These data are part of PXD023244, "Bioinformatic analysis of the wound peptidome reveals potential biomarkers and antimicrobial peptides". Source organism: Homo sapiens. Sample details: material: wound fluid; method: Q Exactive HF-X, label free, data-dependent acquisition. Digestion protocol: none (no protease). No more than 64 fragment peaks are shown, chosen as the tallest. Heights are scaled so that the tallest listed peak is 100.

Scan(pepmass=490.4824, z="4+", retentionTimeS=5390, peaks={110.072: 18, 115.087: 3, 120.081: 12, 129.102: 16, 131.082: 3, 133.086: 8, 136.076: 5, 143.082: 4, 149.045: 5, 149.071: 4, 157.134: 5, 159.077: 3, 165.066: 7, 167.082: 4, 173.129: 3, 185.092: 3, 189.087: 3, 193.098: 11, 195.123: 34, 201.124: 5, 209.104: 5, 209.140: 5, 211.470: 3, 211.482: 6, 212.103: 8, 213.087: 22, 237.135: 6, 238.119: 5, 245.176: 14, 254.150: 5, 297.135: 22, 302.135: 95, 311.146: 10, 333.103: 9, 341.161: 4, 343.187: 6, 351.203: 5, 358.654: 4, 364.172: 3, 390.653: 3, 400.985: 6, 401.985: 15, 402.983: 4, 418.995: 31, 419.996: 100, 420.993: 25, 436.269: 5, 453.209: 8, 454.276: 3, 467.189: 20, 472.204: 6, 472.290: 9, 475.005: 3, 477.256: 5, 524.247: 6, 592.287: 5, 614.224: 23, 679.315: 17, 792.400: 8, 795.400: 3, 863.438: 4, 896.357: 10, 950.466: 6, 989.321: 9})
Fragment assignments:
y3	364.172
y4	477.256
y5	592.287
y6	679.315
y7	792.400
y8	863.438
y9	950.466
b2	237.135
b4	467.189
b5	614.224
b8	896.357
y2-H2O	209.104
a2	209.140
immonium H	110.072
Match: HVDDM(ox)PNALSALSDLHAH
Confidence in the match: very strong, 99%
Mods: oxidation on M5
Elemental formula: C82H127N25O29S
Theoretical neutral mass: 1957.8952 Da
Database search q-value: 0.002
Protein match: Hemoglobin subunit alpha (HBA1, P69905)
Position in protein: 73-90
Taxon: Homo sapiens